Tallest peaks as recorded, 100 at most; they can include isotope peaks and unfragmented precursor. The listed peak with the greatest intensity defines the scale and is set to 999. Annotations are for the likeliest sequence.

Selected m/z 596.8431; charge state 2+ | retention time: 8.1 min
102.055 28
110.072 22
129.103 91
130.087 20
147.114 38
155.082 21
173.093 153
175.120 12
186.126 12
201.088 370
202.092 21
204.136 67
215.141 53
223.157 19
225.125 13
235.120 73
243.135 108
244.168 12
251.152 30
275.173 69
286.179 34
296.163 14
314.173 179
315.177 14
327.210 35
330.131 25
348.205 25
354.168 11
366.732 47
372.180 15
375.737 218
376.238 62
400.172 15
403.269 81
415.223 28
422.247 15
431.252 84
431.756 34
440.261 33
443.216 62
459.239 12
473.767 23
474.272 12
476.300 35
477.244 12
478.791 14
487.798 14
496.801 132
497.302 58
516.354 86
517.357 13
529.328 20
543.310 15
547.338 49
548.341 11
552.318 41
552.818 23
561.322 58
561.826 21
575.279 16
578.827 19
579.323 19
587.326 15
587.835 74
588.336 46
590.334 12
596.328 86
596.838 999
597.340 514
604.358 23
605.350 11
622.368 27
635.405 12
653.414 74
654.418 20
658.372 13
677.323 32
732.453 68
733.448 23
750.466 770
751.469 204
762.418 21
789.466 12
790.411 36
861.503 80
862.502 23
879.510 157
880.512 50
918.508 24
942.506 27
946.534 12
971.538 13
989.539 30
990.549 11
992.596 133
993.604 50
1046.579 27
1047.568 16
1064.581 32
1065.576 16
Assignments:
596.838  precursor²⁺
750.466  y7
597.340  precursor²⁺ isotope
201.088  b2
375.737  y7²⁺
751.469  y7 isotope
314.173  b3
879.510  y8
173.093  a2
992.596  y9
496.801  y9²⁺
243.135  int EI
129.103  y1-H2O
516.354  y5
431.252  y8-H2O²⁺
403.269  y4
861.503  y8-H2O
587.835  precursor-H2O²⁺
653.414  y6
235.120  int PH
275.173  y3
204.136  y2
376.238  y7²⁺ isotope
443.216  b4
561.322  y10²⁺
497.302  y9²⁺ isotope
215.141  int EI-CO
993.604  y9 isotope
880.512  y8 isotope
547.338  int PHLKA
588.336  precursor-H2O²⁺ isotope
552.318  y10-H2O²⁺
147.114  y1
790.411  b7
476.300  int PHLK
327.210  y6²⁺
431.756  y8-H2O²⁺ isotope
286.179  a3
440.261  y8²⁺
677.323  b6
989.539  b9
251.152  int HL
415.223  a4
102.055  E immonium
348.205  int PHL
918.508  b8
604.358  int PHLKAG
862.502  y8-H2O isotope
552.818  y10-H2O²⁺ isotope
110.072  H immonium
202.092  b2 isotope
561.826  y10²⁺ isotope
762.418  a7
130.087  y1-NH3
654.418  y6 isotope
223.157  int HL-CO
372.180  int EIE
315.177  b3 isotope
296.163  b3-H2O
487.798  y9-H2O²⁺
971.538  b9-H2O
517.357  y5 isotope
225.125  int EI-H2O
477.244  int IEPH
186.126  y2-H2O
354.168  int EIE-H2O
990.549  b9 isotope
548.341  int PHLKA isotope
Proposed peptide: AEIEPHLKAGK
Estimated confidence: 99%
Mods: none; Elemental formula: C53H89N15O16; Calculated monoisotopic mass: 1191.6612 Da; Intensity explained: 90%; Protein: Ketol-acid reductoisomerase (NADP(+)) (ilvC, A0A8S0XBV1); Organism: Acididesulfobacillus acetoxydans; Measured neutral mass: 1191.672 Da

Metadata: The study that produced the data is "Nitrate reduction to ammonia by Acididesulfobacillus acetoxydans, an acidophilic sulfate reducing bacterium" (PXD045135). Sample origin: Acididesulfobacillus acetoxydans. Sample details: strain: DSM 29876; material: cells; medium: anoxic basal medium with glycerol and yeast extract; time: mid-exponential phase; treatment: sulfate as electron acceptor (20 mM sulfate). Digestion: trypsin. Tandem mass spectra were obtained on Orbitrap Exploris 480 by means of HCD fragmentation.